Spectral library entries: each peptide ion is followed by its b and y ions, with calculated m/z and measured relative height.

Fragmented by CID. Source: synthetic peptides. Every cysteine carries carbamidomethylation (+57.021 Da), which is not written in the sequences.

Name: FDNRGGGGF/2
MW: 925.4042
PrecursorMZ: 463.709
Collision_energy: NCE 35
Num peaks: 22
166.086 669 y1
223.108 280 y2
263.103 430 b2
267.127 30 b4 2+
280.129 110 y3
295.638 30 b5 2+
324.148 30 b6 2+
332.662 40 y7 2+
337.151 60 y4
352.659 30 b7 2+
377.146 70 b3
381.170 400 b8 2+
390.175 150 y8 2+
394.172 250 y5
533.247 360 b4
550.273 110 y6
590.268 120 b5
647.290 310 b6
664.316 999 y7
704.311 420 b7
761.333 899 b8
779.343 420 y8

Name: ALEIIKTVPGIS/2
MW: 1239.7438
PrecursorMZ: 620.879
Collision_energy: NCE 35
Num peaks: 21
219.134 20 y2
314.171 50 b3
373.208 779 y4
427.255 80 b4
472.277 50 y5
511.816 90 b10 2+
528.819 50 y10 2+
540.339 140 b5
568.358 719 b11 2+
573.324 30 y6
585.361 40 y11 2+
668.434 30 b6
701.419 140 y7
769.482 40 b7
814.503 120 y8
868.550 999 b8
927.587 60 y9
965.603 20 b9
1022.624 110 b10
1056.630 30 y10
1135.708 20 b11

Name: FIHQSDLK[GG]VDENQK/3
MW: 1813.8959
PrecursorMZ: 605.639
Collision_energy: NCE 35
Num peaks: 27
261.160 60 b2
275.171 140 y2
364.672 10 b6 2+
366.680 30 y6 2+
389.214 100 y3
398.219 110 b3
421.214 20 b7 2+
487.749 300 y7 2+
518.257 180 y4
526.277 120 b4
542.283 509 b8 2+
544.291 300 y8 2+
591.817 260 b9 2+
613.309 30 b5
633.284 709 y5
645.320 40 y10 2+
649.330 150 b10 2+
709.350 90 y11 2+
713.852 110 b11 2+
728.336 260 b6
732.352 999 y6
770.873 879 b12 2+
777.879 829 y12 2+
834.902 150 b13 2+
841.420 360 b7
974.490 30 y7
1083.558 30 b8

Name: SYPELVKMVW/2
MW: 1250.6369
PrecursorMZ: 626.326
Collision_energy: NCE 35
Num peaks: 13
205.097 50 y1
251.103 20 b2
304.166 10 y2
501.278 999 y8 2+
524.281 30 b9 2+
563.301 30 y4
590.282 20 b5
662.369 30 y5
689.350 20 b6
775.453 20 y6
948.486 20 b8
1001.549 80 y8
1047.554 190 b9

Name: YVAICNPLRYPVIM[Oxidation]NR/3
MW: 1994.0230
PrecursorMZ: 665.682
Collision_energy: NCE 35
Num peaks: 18
263.139 70 b2
334.176 40 b3
373.205 20 y6 2+
447.260 20 b4
532.787 20 y8 2+
544.289 50 b9 2+
549.281 20 y4
625.821 40 b10 2+
637.856 50 y10 2+
648.350 30 y5
694.877 50 y11 2+
723.882 20 b12 2+
745.403 60 y6
774.892 230 y12 2+
831.434 140 y13 2+
866.953 999 y14 2+
908.466 20 y7
916.487 20 y15 2+

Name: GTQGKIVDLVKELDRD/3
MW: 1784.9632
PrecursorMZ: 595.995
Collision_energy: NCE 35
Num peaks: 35
290.146 266 y2
324.153 21 y5 2+
344.156 43 b4
388.201 457 y6 2+
400.219 32 b8 2+
405.173 106 y3
437.735 106 y7 2+
456.761 64 b9 2+
472.251 64 b5
494.277 967 y8 2+
506.295 85 b10 2+
518.257 446 y4
551.791 574 y9 2+
570.343 266 b11 2+
585.336 255 b6
601.325 53 y10 2+
634.864 96 b12 2+
647.299 893 y5
657.867 425 y11 2+
684.404 106 b7
691.406 64 b13 2+
721.914 223 y12 2+
748.920 202 b14 2+
750.425 999 y13 2+
775.394 595 y6
799.431 574 b8
814.454 74 y14 2+
826.970 96 b15 2+
864.978 21 y15 2+
874.463 106 y7
912.515 223 b9
987.547 43 y8
1011.583 287 b10
1102.574 11 y9
1201.642 11 y10

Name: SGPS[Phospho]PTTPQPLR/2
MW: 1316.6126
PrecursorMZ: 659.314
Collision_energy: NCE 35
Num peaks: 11
385.256 100 y3
409.112 20 b4
455.261 10 y8 2+
513.314 30 y4
607.212 30 b6
610.367 999 y5
615.798 20 y11 2+
711.415 60 y6
812.462 10 y7
909.515 120 y8
933.371 20 b9

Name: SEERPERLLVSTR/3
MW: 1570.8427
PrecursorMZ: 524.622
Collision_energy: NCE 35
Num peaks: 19
175.119 176 y1
217.082 118 b2
251.616 59 b4 2+
363.199 294 y3
422.772 764 y7 2+
442.715 470 b7 2+
462.267 646 y4
487.293 59 y8 2+
499.257 176 b8 2+
502.226 529 b4
535.819 999 y9 2+
555.799 176 b9 2+
575.351 470 y5
605.333 529 b10 2+
648.849 411 b11 2+
678.391 176 y11 2+
688.435 587 y6
699.373 470 b12 2+
728.321 352 b6

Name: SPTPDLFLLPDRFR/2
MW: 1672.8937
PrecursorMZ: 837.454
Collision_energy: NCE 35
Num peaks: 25
322.187 70 y2
458.772 20 y7 2+
478.288 250 y3
498.219 50 b5
532.306 20 y8 2+
588.848 999 y9 2+
593.315 30 y4
611.304 10 b6
646.362 20 y10 2+
690.368 90 y5
694.888 270 y11 2+
745.412 190 y12 2+
750.398 10 b13 2+
758.372 30 b7
793.938 50 y13 2+
803.452 40 y6
871.456 40 b8
916.536 30 y7
984.540 70 b9
1063.605 30 y8
1176.689 100 y9
1196.620 120 b11
1352.721 20 b12
1388.769 20 y11
1499.789 50 b13

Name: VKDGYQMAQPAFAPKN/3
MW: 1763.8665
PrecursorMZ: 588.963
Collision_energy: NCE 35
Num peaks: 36
200.613 20 b4 2+
228.171 30 b2
261.156 30 y2
343.198 20 b3
346.174 10 b6 2+
358.208 170 y3
372.706 539 y7 2+
400.219 20 b4
411.694 20 b7 2+
429.246 150 y4
436.735 60 y8 2+
447.213 70 b8 2+
472.253 90 y9 2+
511.242 579 b9 2+
537.774 60 y10 2+
559.769 70 b10 2+
563.282 599 b5
576.314 250 y5
595.287 70 b11 2+
601.803 50 y11 2+
647.351 70 y6
668.821 60 b12 2+
683.335 20 y12 2+
691.341 50 b6
704.340 160 b13 2+
711.845 20 y13 2+
744.404 999 y7
752.866 50 b14 2+
769.359 50 y14 2+
816.914 440 b15 2+
822.381 60 b7
833.406 40 y15 2+
872.462 80 y8
893.419 180 b8
943.500 20 y9
1021.477 350 b9